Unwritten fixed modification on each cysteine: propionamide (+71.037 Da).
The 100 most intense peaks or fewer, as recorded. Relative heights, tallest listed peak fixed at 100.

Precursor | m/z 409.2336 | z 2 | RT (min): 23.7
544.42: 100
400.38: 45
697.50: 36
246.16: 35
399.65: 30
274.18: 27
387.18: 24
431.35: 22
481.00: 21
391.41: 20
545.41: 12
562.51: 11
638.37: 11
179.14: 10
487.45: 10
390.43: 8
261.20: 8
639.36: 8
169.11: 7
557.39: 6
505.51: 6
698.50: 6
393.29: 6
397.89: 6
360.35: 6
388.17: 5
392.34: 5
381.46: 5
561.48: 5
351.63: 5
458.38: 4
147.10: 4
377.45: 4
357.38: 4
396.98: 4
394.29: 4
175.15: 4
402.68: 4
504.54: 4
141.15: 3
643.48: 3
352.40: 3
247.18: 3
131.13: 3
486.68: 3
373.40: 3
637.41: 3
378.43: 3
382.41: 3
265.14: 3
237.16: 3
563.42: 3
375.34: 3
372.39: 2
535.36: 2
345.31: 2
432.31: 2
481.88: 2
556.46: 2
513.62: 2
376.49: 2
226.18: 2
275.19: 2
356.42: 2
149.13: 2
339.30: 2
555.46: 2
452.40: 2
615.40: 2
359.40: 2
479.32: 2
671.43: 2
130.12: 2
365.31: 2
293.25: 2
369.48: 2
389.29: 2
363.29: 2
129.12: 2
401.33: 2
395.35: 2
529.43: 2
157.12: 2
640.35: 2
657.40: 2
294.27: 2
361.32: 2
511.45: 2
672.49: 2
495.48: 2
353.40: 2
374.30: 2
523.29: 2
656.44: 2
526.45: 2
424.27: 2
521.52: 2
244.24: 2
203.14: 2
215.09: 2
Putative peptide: CVIAVNK
Confidence in the match: 0.99
Competing matches: n/a
Elemental formula: C35H64N10O10S
Monoisotopic mass: 816.4528 Da
Precursor error: -0.1 ppm
Explained intensity: 44%
Bonds covered: 4 of 6
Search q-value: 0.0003
Taxon: Clostridioides difficile
Order not fixed by the main ion series: C1-V2, N6-K7
Annotated peaks:
- 246.16: a2
- 261.20: y2
- 274.18: b2
- 360.35: y3
- 361.32: y3 13C
- 387.18: b3
- 388.17: b3 13C
- 400.38: precursor-H2O^2+
- 431.35: y4
- 432.31: y4 13C
- 458.38: b4
- 544.42: y5
- 545.41: y5 13C
- 557.39: b5

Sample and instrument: The sample is from Clostridioides difficile 630. Recorded for this sample: strain: 630Δerm; material: cells; extract: cytosolic protein fraction; medium: brain heart infusion (BHI) complex medium; time: late exponential phase; internal standard: 15N-labelled cells grown on 15N-CDCM. The digest was prepared with trypsin. Fragmentation was carried out by CID, with LTQ Orbitrap Velos as the instrument. Fragment tolerance: 0.5 m/z.